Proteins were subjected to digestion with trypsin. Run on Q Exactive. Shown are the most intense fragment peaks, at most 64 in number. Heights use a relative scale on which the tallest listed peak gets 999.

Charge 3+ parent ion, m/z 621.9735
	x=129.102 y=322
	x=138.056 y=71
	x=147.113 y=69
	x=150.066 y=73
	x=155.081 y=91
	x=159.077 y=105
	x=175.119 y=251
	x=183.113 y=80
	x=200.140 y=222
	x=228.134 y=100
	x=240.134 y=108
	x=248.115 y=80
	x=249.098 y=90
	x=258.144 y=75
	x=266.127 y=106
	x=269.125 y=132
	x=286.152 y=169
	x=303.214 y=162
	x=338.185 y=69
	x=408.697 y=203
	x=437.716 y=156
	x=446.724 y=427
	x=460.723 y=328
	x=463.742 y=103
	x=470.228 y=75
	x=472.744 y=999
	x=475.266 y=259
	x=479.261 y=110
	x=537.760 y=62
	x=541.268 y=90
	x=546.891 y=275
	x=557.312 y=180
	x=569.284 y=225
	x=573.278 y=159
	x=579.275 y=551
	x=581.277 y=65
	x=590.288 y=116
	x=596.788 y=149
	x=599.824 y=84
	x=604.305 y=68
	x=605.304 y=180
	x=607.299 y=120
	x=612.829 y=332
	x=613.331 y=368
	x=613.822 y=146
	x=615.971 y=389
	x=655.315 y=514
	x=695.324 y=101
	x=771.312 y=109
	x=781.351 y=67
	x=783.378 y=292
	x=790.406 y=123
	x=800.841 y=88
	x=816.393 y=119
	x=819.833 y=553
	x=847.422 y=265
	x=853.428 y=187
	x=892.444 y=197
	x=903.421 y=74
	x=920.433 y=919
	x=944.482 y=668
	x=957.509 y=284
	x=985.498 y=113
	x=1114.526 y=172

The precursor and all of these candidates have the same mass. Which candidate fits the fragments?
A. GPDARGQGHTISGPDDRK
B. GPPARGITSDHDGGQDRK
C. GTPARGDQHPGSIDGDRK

Answer C: GTPARGDQHPGSIDGDRK. b and y ions that find a matching peak: 4 for A, 4 for B and 20 for C.

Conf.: 99%
Fragment ions: 147.113 [y1] | 303.214 [y2] | 475.266 [y4] | 590.288 [y5] | 790.406 [y7] | 847.422 [y8] | 944.482 [y9] | 472.744 [y9^2+] | 541.268 [y10^2+] | 605.304 [y11^2+] | 853.428 [y16^2+] | 569.284 [y16^3+] | 159.077 [b2] | 655.315 [b7] | 783.378 [b8] | 920.433 [b9] | 460.723 [b9^2+] | 537.760 [b11^2+] | 581.277 [b12^2+] | 695.324 [b14^2+] | 781.351 [b16^2+] | 129.102 [y1-H2O] | 463.742 [y9-H2O^2+] | 596.788 [y11-NH3^2+] | 903.421 [b9-NH3] | 228.134 [a3] | 892.444 [a9] | 615.971 [precursor-H2O^3+] | 155.081 [internal PG] | 240.134 [internal GSI-H2O] | 258.144 [internal GSI] | 266.127 [internal QH] | 470.228 [internal PGSID]